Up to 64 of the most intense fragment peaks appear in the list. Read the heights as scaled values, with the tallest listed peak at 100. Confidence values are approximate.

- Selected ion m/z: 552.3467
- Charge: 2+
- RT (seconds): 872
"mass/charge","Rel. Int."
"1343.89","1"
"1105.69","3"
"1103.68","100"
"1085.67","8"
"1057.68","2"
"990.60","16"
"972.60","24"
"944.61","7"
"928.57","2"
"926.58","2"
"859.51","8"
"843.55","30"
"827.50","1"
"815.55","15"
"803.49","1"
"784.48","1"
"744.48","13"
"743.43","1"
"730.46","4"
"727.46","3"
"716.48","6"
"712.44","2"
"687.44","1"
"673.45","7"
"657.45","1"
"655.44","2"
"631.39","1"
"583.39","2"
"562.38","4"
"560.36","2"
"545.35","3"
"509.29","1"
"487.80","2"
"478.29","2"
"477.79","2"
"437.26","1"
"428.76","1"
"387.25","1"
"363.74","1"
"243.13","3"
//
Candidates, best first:
* IFRKKAVEL (prob. 99%)
PTMs: none | Formula: C52H90N14O12 | Monoisotopic mass: 1102.6863 Da | Matched intensity: 82% | Bonds covered: 7 of 8 | Protein match: Mannosyl-oligosaccharide 1,2-alpha-mannosidase IA (MAN1A1, P33908) | Position in protein: 300-308 | Protein's organism: Homo sapiens | Order not shown by the fragments: F2-R3
Identified fragments: 1103.68 (prec) | 843.55 (b7) | 972.60 (b8) | 990.60 (y8) | 815.55 (a7) | 744.48 (b6) | 673.45 (b5) | 944.61 (a8) | 716.48 (a6) | 243.13 (y2-H2O) | 727.46 (b6-NH3) | 545.35 (b4) | 478.29 (b8-NH3++) | 477.79 (b8-H2O++) | 560.36 (internal-FRKK) | 655.44 (b5-H2O) | 363.74 (b6-H2O++) | 687.44 (y6)

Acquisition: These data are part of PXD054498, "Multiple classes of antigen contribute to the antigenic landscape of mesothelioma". The sample was prepared from Homo sapiens. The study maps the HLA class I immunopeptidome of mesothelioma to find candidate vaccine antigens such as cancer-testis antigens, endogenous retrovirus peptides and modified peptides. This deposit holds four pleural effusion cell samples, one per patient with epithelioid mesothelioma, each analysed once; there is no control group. Recorded for this sample: material: pleural effusion cells; clinical group: epithelioid malignant pleural mesothelioma; extract: HLA class I peptides (W6/32 immunoprecipitation). The samples were not digested with a protease. Spectra from Bruker Daltonics timsTOF series.